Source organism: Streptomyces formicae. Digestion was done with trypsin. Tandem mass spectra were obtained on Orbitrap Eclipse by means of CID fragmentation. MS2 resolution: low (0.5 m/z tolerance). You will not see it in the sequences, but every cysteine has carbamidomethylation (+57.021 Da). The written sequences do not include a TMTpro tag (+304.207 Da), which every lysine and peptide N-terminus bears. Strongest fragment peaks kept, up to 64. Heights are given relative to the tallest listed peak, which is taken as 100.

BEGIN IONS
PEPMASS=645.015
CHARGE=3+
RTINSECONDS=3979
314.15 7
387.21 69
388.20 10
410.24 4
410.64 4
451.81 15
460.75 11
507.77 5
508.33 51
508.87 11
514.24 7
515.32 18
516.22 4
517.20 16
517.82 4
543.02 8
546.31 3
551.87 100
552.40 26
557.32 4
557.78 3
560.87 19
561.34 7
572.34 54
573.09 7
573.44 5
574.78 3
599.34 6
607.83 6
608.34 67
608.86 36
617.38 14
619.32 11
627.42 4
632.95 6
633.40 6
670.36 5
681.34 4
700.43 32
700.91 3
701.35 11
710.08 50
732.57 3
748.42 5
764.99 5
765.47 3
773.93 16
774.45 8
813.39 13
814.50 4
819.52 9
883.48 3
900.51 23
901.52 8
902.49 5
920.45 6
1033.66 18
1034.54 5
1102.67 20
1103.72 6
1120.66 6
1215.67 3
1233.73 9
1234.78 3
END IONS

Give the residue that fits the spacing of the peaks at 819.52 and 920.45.
The observed gap, 100.93, agrees with the residue mass of threonine (T), 101.05.

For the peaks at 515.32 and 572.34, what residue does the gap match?
The step is 57.02; glycine (G) has residue mass 57.02 and matches it.

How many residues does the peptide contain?
The peptide has 16 residues.

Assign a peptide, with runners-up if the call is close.
  ADGSLATLSIQGQPDR, very high, 99%

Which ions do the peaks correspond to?
387.21: y3; 388.20: y3 M+1; 508.33: b8-H2O²⁺; 515.32: y4; 516.22: y4 M+1; 517.20: b8²⁺; 551.87: b9-H2O²⁺; 557.78: y10²⁺; 560.87: b9²⁺; 572.34: y5; 608.34: b10-H2O²⁺; 617.38: b4-H2O or b10²⁺; 700.43: y6; 700.91: b12-H2O²⁺; 710.08: b12²⁺; 748.42: b5; 764.99: b13-H2O²⁺; 773.93: b13²⁺; 813.39: y7; 814.50: y7 M+1; 819.52: b6; 883.48: y8-NH3; 900.51: y8; 901.52: y8 M+1; 920.45: b7; 1033.66: b8; 1034.54: b8 M+1; 1102.67: b9-H2O; 1103.72: b9-H2O M+1; 1120.66: b9; 1233.73: b10; 1234.78: b10 M+1

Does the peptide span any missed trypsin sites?
Count: 0.